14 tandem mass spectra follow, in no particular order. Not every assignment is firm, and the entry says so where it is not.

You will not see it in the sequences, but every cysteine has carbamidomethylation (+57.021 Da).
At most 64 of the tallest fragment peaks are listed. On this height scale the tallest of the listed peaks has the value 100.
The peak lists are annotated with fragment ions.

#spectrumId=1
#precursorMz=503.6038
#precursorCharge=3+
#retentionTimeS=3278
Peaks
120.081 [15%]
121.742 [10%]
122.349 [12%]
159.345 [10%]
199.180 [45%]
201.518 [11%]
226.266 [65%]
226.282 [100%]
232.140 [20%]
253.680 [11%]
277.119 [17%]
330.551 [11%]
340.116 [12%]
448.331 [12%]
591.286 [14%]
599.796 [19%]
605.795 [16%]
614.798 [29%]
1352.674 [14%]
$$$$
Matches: no confident match

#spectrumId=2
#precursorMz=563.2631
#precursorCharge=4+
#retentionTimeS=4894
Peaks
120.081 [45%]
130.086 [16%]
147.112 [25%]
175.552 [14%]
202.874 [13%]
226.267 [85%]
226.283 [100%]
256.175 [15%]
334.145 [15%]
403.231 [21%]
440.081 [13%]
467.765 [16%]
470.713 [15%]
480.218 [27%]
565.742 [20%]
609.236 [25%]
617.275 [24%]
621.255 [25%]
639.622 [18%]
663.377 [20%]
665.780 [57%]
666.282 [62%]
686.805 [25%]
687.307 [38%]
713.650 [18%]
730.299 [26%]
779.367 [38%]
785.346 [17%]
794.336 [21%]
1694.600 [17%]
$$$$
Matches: unidentified

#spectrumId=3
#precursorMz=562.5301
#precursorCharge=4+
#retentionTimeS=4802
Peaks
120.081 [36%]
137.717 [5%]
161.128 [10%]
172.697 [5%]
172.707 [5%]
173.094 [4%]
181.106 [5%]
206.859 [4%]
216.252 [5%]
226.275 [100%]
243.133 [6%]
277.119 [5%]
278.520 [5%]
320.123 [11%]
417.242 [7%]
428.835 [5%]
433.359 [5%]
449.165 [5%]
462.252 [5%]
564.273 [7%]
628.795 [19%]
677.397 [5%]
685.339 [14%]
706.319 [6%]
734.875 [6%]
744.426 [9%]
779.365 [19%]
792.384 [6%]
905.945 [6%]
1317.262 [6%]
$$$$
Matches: unidentified

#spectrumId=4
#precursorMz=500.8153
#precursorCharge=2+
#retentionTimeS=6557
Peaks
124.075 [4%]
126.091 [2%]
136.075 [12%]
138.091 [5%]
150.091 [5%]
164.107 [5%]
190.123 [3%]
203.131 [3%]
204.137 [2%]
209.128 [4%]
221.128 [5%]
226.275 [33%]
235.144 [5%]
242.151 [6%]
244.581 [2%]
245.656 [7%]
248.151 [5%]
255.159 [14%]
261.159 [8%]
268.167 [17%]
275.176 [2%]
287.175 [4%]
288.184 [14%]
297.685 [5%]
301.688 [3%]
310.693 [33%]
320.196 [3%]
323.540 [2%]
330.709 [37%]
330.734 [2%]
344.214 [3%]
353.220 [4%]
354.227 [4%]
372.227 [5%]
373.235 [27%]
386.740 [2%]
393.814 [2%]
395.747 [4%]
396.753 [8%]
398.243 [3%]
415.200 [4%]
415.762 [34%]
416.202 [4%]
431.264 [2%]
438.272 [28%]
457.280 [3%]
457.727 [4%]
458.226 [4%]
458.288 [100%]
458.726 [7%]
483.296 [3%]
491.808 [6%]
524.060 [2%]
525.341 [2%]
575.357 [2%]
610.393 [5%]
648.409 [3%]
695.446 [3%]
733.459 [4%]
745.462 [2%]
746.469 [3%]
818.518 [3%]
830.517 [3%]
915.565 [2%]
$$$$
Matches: unknown

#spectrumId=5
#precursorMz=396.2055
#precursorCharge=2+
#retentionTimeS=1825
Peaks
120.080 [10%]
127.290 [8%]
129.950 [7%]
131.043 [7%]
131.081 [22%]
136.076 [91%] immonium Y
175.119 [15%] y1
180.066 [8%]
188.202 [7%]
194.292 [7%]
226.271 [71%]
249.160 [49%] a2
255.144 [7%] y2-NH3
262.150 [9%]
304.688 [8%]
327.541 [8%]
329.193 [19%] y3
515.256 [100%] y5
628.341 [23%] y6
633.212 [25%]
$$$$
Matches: {"YLGEGPR": "85%"}
Molecular formula: C35H54N10O11
Matched intensity: 61%
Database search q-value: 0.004
Protein match: 26S proteasome regulatory subunit 6B homolog (CHLRE_09g402450v5, A0A2K3DCQ1)

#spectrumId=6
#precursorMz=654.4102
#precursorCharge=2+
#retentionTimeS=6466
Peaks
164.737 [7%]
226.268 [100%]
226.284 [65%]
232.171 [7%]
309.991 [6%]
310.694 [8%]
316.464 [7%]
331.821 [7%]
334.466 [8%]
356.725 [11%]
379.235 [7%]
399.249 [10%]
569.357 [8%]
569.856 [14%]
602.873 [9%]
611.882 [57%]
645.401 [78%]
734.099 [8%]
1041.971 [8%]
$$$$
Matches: no reliable match

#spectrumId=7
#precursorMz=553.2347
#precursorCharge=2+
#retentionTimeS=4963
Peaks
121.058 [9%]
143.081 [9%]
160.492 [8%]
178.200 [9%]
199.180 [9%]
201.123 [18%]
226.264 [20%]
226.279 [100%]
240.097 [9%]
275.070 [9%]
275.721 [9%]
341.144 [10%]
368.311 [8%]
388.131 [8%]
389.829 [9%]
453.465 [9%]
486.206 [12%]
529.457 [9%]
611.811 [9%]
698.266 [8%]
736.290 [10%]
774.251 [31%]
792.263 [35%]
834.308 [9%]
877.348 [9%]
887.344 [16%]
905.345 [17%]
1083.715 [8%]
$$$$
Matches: no confident match

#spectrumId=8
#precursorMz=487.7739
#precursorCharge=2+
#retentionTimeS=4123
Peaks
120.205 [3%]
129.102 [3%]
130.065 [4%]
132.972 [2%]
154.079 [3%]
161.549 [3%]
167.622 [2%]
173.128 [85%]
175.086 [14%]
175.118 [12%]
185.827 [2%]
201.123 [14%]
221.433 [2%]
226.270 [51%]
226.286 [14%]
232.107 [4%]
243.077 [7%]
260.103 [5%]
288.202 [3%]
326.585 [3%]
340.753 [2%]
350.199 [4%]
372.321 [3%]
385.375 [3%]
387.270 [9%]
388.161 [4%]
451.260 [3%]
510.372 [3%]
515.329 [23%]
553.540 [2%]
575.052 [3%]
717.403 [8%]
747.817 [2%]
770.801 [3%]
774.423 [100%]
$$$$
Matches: unidentified

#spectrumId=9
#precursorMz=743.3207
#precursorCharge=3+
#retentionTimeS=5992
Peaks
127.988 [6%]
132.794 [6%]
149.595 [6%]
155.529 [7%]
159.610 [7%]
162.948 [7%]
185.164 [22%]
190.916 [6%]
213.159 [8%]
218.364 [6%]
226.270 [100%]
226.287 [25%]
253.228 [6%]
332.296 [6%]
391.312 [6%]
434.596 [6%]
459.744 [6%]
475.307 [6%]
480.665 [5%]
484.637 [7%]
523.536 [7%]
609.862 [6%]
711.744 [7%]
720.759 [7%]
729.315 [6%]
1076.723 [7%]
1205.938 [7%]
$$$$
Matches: no reliable match

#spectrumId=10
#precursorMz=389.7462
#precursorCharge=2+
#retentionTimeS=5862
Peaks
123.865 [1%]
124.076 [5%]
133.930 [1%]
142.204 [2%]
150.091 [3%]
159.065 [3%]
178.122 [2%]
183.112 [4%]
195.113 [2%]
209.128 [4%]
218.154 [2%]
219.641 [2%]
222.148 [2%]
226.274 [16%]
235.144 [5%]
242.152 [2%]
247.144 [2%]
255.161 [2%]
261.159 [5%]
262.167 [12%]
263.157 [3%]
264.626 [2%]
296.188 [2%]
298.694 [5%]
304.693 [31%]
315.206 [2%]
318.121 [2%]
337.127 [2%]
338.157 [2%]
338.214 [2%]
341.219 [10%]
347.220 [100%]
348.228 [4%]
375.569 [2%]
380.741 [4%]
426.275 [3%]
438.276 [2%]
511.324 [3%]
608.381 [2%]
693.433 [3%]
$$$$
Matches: no confident match

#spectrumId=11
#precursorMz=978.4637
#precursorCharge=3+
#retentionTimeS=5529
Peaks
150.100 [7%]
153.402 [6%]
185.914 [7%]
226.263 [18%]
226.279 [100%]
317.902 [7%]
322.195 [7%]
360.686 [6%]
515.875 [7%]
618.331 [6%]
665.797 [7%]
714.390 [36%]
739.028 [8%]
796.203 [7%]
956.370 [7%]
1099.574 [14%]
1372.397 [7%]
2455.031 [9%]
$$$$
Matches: no confident match

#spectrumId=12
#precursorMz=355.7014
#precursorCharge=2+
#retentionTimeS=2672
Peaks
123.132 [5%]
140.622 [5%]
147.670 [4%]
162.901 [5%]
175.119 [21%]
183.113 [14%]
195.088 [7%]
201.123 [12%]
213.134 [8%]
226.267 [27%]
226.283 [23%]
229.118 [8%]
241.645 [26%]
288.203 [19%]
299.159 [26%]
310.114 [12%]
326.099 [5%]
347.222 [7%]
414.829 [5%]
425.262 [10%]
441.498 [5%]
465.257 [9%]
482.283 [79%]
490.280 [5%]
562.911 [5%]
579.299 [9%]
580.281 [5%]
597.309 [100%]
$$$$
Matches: unassigned

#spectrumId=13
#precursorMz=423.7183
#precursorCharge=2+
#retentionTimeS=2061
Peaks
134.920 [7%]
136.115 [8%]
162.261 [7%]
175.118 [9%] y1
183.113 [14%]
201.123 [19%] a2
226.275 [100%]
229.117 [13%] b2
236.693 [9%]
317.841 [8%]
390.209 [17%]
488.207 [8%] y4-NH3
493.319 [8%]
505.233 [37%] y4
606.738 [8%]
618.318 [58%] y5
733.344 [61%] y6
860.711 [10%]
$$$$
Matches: {"LDLNDTR": "85%"}
Molecular formula: C34H59N11O14
Matched intensity: 51%
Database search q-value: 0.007
Protein match: Slr2080 protein (slr2080, P73905)

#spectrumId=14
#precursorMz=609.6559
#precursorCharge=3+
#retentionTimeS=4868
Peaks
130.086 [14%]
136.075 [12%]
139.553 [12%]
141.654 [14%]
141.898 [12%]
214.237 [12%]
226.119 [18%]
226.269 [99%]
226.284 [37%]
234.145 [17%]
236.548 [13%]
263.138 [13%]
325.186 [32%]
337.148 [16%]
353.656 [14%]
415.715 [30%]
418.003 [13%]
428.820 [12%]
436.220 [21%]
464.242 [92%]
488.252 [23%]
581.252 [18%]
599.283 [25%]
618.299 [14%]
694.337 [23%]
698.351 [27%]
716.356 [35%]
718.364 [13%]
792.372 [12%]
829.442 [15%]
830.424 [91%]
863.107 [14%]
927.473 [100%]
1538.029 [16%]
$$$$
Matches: no reliable match

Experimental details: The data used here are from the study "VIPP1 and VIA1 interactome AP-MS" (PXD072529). Species in the dataset: Synechocystis sp. PCC 6803 and Chlamydomonas reinhardtii. The study identifies interaction partners of the chloroplast protein VIA1 and the thylakoid remodelling factor VIPP1, using FLAG and anti-VIPP1 co-immunoprecipitation with mass spectrometry in Chlamydomonas reinhardtii under standard and high light, in wild type and via1 backgrounds, with bead-only or untagged controls. A FLAG IP of a tagged VIA1 ortholog in Synechocystis sp. PCC 6803 tests conservation. Peptides were produced with trypsin as the protease. Fragmentation: HCD.